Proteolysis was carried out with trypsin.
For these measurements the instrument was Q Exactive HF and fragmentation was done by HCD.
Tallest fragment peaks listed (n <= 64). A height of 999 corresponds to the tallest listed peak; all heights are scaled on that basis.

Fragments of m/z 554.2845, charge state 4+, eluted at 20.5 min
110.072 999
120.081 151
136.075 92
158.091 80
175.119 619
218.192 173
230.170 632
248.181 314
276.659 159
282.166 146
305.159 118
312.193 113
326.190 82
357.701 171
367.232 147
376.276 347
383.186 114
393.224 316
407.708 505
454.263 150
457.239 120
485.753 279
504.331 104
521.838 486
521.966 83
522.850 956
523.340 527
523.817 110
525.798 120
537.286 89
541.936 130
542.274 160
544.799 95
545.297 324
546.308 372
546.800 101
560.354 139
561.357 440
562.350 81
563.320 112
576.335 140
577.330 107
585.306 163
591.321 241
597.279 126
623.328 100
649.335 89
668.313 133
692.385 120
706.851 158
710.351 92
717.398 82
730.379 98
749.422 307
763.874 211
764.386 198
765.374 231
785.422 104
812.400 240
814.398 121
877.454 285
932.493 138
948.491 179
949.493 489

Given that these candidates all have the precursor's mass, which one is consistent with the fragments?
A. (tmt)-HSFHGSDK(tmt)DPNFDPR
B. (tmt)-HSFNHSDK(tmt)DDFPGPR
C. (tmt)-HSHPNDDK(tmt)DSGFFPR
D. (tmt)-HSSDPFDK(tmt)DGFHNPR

Answer: C

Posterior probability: 99%
What each peak is: immonium H (110.072), immonium F (120.081), y1-NH3 (158.091), y1 (175.119), whole tag (230.170), b1 (367.232), b2 (454.263), y12^3+ (541.936), y12^3+ M+1 (542.274), a3 (563.320), b3 (591.321), y5 (623.328), y9^2+ (649.335), y10^2+ (706.851), y6 (710.351), y11^2+ (763.874), y12^2+ (812.400)